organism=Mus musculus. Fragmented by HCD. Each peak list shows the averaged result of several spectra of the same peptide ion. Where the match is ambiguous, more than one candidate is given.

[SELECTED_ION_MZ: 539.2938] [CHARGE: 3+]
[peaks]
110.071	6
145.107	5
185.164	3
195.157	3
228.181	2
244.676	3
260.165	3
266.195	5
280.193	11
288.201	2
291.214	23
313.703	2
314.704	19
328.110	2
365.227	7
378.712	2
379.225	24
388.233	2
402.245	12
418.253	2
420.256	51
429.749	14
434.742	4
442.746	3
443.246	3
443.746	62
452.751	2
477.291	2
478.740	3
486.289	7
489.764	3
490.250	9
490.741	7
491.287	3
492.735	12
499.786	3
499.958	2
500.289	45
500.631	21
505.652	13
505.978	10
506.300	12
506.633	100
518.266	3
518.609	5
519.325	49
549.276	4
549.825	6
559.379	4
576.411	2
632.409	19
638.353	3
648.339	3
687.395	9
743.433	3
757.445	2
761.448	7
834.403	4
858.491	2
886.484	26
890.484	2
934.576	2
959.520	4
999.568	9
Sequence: (itraq4)-K(itraq4)AAS(ph)EELVEK(itraq4) (0.99)
Formula: C59[13C]9H119N15[15N]3O24P; Theoretical neutral mass: 1614.8595 Da; From protein: FYVE, RhoGEF and PH domain-containing protein 6 (Fgd6, Q69ZL1); Order taken from the database: K1-A2
Assigned peaks: 506.633 precursor-H3PO4^3+, 443.746 b6-H3PO4^2+, 420.256 y2, 519.325 y3, 500.289 b7-H3PO4^2+, 886.484 b6-H3PO4, 379.225 b5-H3PO4^2+, 291.214 y1, 632.409 y4, 314.704 b4-H3PO4^2+, 492.735 b6^2+, 402.245 y2-H2O, 280.193 b3^2+, 999.568 b7-H3PO4, 761.448 y5, 549.825 b8-H3PO4^2+, 145.107 whole tag, 549.276 b7^2+, 559.379 b3, 959.520 y7-H3PO4, 260.165 y3^2+, 743.433 y5-H2O, 244.676 b2^2+, 757.445 b5-H3PO4, 890.484 y6